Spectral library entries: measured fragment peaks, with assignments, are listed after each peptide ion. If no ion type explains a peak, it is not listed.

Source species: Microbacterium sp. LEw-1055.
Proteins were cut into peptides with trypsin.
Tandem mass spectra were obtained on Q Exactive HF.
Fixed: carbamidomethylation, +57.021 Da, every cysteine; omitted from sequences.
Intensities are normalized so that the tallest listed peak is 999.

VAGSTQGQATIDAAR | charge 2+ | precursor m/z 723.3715
101.072 81 (imm(Q))
143.118 526 (a(2))
158.092 74 (y(1)-NH3)
171.113 524 (b(2))
175.119 380 (y(1))
200.140 75 (a(3))
212.103 117 (TQ-H2O internal)
228.134 258 (b(3))
230.113 118 (TQ internal)
246.156 70 (y(2))
297.156 116 (b(4)-H2O)
317.193 774 (y(3))
398.204 63 (b(5)-H2O)
432.219 331 (y(4))
545.304 204 (y(5))
646.348 399 (y(6))
717.391 437 (y(7))
845.445 207 (y(8))
902.468 999 (y(9))
1013.493 207 (y(10)-NH3)
1030.524 277 (y(10))
1131.566 226 (y(11))
1275.616 113 (y(13))
Certainty: 99%